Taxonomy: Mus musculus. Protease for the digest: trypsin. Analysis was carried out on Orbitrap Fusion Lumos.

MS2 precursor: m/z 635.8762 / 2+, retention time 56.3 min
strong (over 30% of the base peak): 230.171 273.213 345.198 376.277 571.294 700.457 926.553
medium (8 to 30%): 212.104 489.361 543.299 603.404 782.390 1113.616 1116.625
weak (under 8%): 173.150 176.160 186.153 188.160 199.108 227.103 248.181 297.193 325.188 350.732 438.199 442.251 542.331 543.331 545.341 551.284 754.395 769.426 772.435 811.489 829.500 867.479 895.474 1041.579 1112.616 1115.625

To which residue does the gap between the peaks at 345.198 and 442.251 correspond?
The separation is 97.053, consistent with proline (P) at residue mass 97.053.

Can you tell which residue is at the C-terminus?
K, that is, lysine.

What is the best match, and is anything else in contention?
#1 (+229.16)-DPEPNIK(+229.16) (prob. 99%)

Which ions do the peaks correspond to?
199.108: internal PE-CO; 212.104: internal PN; 227.103: internal PE; 230.171: cleaved tag; 325.188: internal PNI; 345.198: b1; 350.732: y4²⁺; 376.277: y1; 438.199: internal PEPN; 442.251: b2; 489.361: y2; 543.299: a3; 551.284: internal PEPNI; 571.294: b3; 603.404: y3; 700.457: y4; 754.395: a5; 782.390: b5; 811.489: y5-H2O; 829.500: y5; 867.479: a6; 895.474: b6; 926.553: y6

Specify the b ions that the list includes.
b1, b2, b3, b5 and b6.

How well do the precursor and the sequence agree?
Calculation gives m/z 635.8740, hence an error of +3.5 ppm.

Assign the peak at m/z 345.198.
m/z 345.198 is labelled b1, which refers to the first residue (D), charge 1+.